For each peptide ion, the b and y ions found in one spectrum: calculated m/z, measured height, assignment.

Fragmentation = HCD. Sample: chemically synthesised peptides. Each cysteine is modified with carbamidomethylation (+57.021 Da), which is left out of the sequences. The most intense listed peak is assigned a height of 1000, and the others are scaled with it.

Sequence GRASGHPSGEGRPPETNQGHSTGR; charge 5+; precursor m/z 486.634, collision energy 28
175.119 [15] (y1), 214.130 [8] (b2), 279.143 [113] (y5(2+)), 283.643 [292] (b6(2+)), 307.654 [29] (y6(2+))
332.170 [26] (b7(2+)), 333.188 [64] (y3), 371.683 [11] (y7(2+)), 375.686 [60] (b8(2+)), 383.855 [54] (b12(3+))
395.187 [7] (y11(3+)), 404.196 [8] (b9(2+)), 420.220 [308] (y4), 427.537 [42] (y12(3+)), 429.220 [77] (b5)
468.718 [36] (b10(2+)), 479.228 [43] (y9(2+)), 491.571 [51] (b15(3+)), 498.578 [89] (y14(3+)), 525.254 [75] (b16(3+))
541.593 [25] (y15(3+)), 557.279 [96] (y5), 560.600 [315] (y16(3+)), 563.268 [85] (b17(3+)), 566.279 [1000] (b6)
575.279 [13] (b12(2+)), 589.610 [545] (y17(3+)), 592.276 [21] (y11(2+)), 605.954 [56] (b18(3+)), 614.300 [55] (y6)
621.961 [401] (y18(3+)), 624.961 [132] (b19(3+)), 640.803 [83] (y12(2+)), 840.396 [40] (y16(2+)), 883.912 [67] (y17(2+))

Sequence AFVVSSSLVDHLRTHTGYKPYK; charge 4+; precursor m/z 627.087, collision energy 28
147.113 [184] (y1), 219.113 [677] (b2), 268.166 [40] (y4(2+)), 310.176 [47] (y2), 318.181 [231] (b3)
407.229 [101] (y3), 539.283 [35] (y13(3+)), 610.000 [36] (y15(3+)), 639.011 [49] (y16(3+)), 668.022 [155] (y17(3+))
682.378 [72] (y11(2+)), 697.032 [808] (y18(3+)), 730.055 [1000] (y19(3+)), 750.907 [89] (y12(2+)), 763.078 [664] (y20(3+))
808.421 [137] (y13(2+)), 857.955 [104] (y14(2+)), 958.013 [77] (y16(2+)), 1001.529 [106] (y17(2+)), 1045.045 [225] (y18(2+))

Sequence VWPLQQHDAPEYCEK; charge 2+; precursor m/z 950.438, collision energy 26
276.155 [14] (y2), 286.155 [59] (b2), 383.208 [11] (b3), 436.186 [19] (y3), 599.249 [37] (y4)
702.796 [18] (y11(2+)), 807.865 [1000] (y13(2+)), 825.345 [92] (y6), 889.468 [17] (b7), 896.382 [70] (y7)
900.904 [64] (y14(2+)), 1004.495 [36] (b8), 1011.409 [38] (y8), 1075.532 [51] (b9), 1148.468 [48] (y9)
1276.526 [37] (y10), 1301.627 [12] (b11), 1404.585 [17] (y11), 1614.722 [21] (y13)

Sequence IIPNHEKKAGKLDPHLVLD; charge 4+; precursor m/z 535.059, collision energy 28
134.045 [102] (y1), 227.175 [205] (b2), 247.129 [143] (y2), 346.197 [20] (y3), 459.281 [10] (y4)
567.321 [12] (y15(3+)), 589.332 [21] (y11(2+)), 598.012 [63] (b16(3+)), 605.336 [20] (y16(3+)), 631.035 [95] (b17(3+))
637.686 [1000] (y17(3+)), 668.730 [16] (b18(3+)), 675.381 [45] (y18(3+)), 693.393 [110] (y6), 717.427 [11] (y13(2+))
722.917 [20] (b13(2+)), 850.478 [27] (y15(2+)), 907.500 [10] (y16(2+))

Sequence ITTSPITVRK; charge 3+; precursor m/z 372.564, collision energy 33
147.113 [90] (y1), 215.139 [113] (b2), 252.169 [19] (y4(2+)), 303.214 [47] (y2), 308.711 [21] (y5(2+))
357.237 [567] (y6(2+)), 400.753 [130] (y7(2+)), 402.282 [128] (y3), 403.219 [36] (b4), 503.330 [1000] (y4)
616.414 [437] (y5), 713.467 [824] (y6), 800.499 [414] (y7), 901.547 [28] (y8)

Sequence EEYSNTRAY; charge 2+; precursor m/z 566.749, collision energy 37
182.081 [95] (y1), 253.118 [41] (y2), 259.092 [213] (b2), 356.175 [5] (y6(2+)), 409.219 [109] (y3)
422.156 [7] (b3), 476.212 [3] (b8(2+)), 510.267 [281] (y4), 624.310 [417] (y5), 711.342 [1000] (y6)
874.405 [531] (y7), 880.380 [8] (b7), 951.417 [3] (b8), 1003.448 [34] (y8)

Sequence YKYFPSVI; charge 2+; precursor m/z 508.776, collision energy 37
132.102 [1000] (y1), 231.170 [250] (y2), 292.166 [375] (b2), 318.202 [19] (y3), 350.179 [11] (b5(2+))
415.255 [145] (y4), 443.229 [69] (b7(2+)), 455.229 [329] (b3), 562.324 [16] (y5), 602.297 [325] (b4)
699.350 [16] (b5), 786.382 [103] (b6), 853.482 [12] (y7), 885.451 [35] (b7)

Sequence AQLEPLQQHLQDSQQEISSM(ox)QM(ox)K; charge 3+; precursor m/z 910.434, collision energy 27
147.113 [13] (y1), 200.103 [1000] (b2), 294.148 [26] (y2), 313.187 [417] (b3), 422.207 [30] (y3)
442.230 [273] (b4), 557.249 [20] (y9(2+)), 569.242 [34] (y4), 643.846 [13] (b11(2+)), 656.274 [90] (y5)
701.360 [16] (b12(2+)), 743.306 [267] (y6), 744.876 [10] (b13(2+)), 780.425 [18] (b7), 808.905 [32] (b14(2+))
842.879 [12] (y14(2+)), 856.390 [145] (y7), 872.934 [40] (b15(2+)), 908.484 [8] (b8), 911.409 [142] (y15(2+))
937.456 [60] (b16(2+)), 975.438 [29] (y16(2+)), 985.433 [110] (y8), 993.998 [19] (b17(2+)), 1037.514 [7] (b18(2+))
1039.468 [37] (y17(2+)), 1045.542 [7] (b9), 1081.030 [53] (b19(2+)), 1096.010 [24] (y18(2+)), 1144.536 [994] (y19(2+))
1158.627 [25] (b10), 1209.057 [194] (y20(2+)), 1241.550 [9] (y10), 1265.599 [321] (y21(2+)), 1328.582 [41] (y11)
1401.712 [12] (b12), 1443.609 [25] (y12), 1488.744 [9] (b13), 1571.668 [24] (y13), 1616.803 [15] (b14)
1684.752 [14] (y14)

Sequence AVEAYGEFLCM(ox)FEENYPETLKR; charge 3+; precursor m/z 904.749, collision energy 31
171.113 [1000] (b2), 175.119 [395] (y1), 300.155 [604] (b3), 303.214 [102] (y2), 371.193 [258] (b4)
416.298 [67] (y3), 517.346 [112] (y4), 534.256 [73] (b5), 646.388 [58] (y5), 743.441 [840] (y6)
786.872 [56] (y12(2+)), 866.887 [132] (y13(2+)), 867.388 [211] (b8), 906.504 [191] (y7), 923.429 [133] (y14(2+))
996.963 [129] (y15(2+)), 1020.547 [128] (y8), 1061.485 [65] (y16(2+)), 1089.995 [240] (y17(2+)), 1140.503 [66] (b10)
1149.590 [217] (y9), 1171.527 [103] (y18(2+)), 1207.046 [76] (y19(2+)), 1271.567 [90] (y20(2+)), 1278.632 [156] (y10)
1425.701 [149] (y11), 1732.767 [59] (y13)

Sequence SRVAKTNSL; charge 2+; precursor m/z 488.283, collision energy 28
132.102 [335] (y1), 219.134 [556] (y2), 244.140 [190] (b2), 379.219 [572] (b7(2+)), 414.246 [1000] (b4)
422.735 [917] (b8(2+)), 542.341 [723] (b5), 643.389 [318] (b6), 732.425 [176] (y7), 757.432 [261] (b7)

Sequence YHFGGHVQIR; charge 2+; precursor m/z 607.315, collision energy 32
175.119 [76] (y1), 288.203 [21] (y2), 301.130 [719] (b2), 326.698 [8] (y5(2+)), 383.720 [28] (y7(2+))
416.262 [34] (y3), 448.198 [161] (b3), 457.254 [93] (y8(2+)), 505.219 [8] (b4), 515.330 [40] (y4)
525.783 [305] (y9(2+)), 562.241 [10] (b5), 652.389 [33] (y5), 699.300 [16] (b6), 709.410 [62] (y6)
766.432 [499] (y7), 798.368 [16] (b7), 913.500 [1000] (y8), 926.427 [11] (b8)